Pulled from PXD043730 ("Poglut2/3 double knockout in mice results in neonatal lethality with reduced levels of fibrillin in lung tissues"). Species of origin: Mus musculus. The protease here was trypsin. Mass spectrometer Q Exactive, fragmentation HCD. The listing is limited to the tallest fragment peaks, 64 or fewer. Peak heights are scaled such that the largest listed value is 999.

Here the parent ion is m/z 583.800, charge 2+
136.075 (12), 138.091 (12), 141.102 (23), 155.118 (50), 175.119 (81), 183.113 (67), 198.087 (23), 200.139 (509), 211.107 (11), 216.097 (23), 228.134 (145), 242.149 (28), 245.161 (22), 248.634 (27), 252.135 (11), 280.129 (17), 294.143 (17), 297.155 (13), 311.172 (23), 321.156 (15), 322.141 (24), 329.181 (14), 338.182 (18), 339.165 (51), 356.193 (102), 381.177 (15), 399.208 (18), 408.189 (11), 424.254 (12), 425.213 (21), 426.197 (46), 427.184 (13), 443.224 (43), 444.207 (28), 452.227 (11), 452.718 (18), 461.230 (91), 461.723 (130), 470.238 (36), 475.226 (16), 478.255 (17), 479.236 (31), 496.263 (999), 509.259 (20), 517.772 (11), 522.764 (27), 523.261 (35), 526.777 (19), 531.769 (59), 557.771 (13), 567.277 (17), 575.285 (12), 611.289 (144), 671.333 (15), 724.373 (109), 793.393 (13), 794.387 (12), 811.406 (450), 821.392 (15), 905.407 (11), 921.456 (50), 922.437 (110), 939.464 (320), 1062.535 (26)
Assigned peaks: 496.263 -> y4, 200.139 -> a2, 811.406 -> y7, 939.464 -> y8, 228.134 -> b2, 611.289 -> y5, 461.723 -> y8-NH3++, 922.437 -> y8-NH3, 724.373 -> y6, 356.193 -> b3, 461.230 -> y8-H2O++, 175.119 -> y1, 339.165 -> b3-NH3, 921.456 -> y8-H2O, 426.197 -> b4-NH3, 443.224 -> b4, 470.238 -> y8++, 479.236 -> y4-NH3, 242.149 -> int(LQ), 444.207 -> int(QSLD), 198.087 -> int(QS-H2O), 216.097 -> int(QS), 311.172 -> int(LQS-H2O), 425.213 -> b4-H2O, 526.777 -> y9++, 338.182 -> b3-H2O, 399.208 -> y3, 478.255 -> y4-H2O, 671.333 -> b6, 329.181 -> int(LQS), 793.393 -> y7-H2O, 575.285 -> prec-NH3++, 794.387 -> y7-NH3, 211.107 -> b2-NH3, 517.772 -> y9-H2O++
Peptide call: NLQSLDPSHR
Confidence: 99%
Chemical formula: C48H79N17O17
Calculated mass: 1165.5840 Da
Intensity explained: 86%
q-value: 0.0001
From protein: Cholecystokinin (Cck, P09240)
Protein positions: 82-91
Stretches of unproven order: S8-H9